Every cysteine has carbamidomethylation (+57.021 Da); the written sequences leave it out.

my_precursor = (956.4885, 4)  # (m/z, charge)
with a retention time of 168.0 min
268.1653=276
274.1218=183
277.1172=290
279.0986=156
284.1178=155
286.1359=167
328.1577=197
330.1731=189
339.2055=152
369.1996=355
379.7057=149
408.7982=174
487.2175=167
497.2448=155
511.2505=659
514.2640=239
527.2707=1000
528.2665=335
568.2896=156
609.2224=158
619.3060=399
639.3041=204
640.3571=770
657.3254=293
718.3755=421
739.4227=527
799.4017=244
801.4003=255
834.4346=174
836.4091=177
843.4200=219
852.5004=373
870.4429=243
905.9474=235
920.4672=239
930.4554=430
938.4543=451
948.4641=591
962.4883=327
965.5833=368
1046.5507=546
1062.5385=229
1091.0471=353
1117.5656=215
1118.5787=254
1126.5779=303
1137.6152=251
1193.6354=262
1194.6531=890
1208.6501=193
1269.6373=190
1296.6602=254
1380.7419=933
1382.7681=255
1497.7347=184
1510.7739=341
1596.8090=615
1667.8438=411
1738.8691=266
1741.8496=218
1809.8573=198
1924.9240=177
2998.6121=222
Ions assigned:
369.1996  y(3)
527.2707  y(5)
640.3571  y(6)
739.4227  y(7)
852.5004  y(8)
965.5833  y(9)
1137.6152  y(11)
1194.6531  y(12)
1380.7419  y(13)
1596.8090  y(15)
1667.8438  y(16)
834.4346  y(16)^2+
1738.8691  y(17)
962.4883  y(19)^2+
1062.5385  y(21)^2+
1091.0471  y(22)^2+
1126.5779  y(23)^2+
277.1172  b(2)
619.3060  b(5)
718.3755  b(6)
948.4641  b(8)
1117.5656  y(23)-H2O^2+
801.4003  b(7)-H2O
930.4554  b(8)-H2O
1269.6373  b(12)-NH3
920.4672  a(8)
268.1653  internal-PAV
328.1577  internal-NAAA
511.2505  internal-PAVAGD
Putative IDs:
1) FETQLVTEPAVAGDIAGSINAAASEWGGDLLVIGTHGR: 0.99
Formula: C168H264N46O56
Mass error: +0.6 ppm
Bonds covered: 20 of 37
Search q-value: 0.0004
Species: Cupriavidus metallidurans
Neutral mass: 3821.925 Da
Residues the ladder does not order: F1-E2, T3-L5, T7-E8, P9-I15, S18-I19, N20-A21, S24-E25, G28-D29, G34-T35, H36-R38

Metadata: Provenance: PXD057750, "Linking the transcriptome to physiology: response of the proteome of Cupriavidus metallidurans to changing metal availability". Organism: Cupriavidus metallidurans CH34. Recorded for this sample: medium: Tris-buffered mineral salt medium with sodium gluconate. The digest was prepared with trypsin. Instrument = Orbitrap Exploris 480; fragmentation = HCD.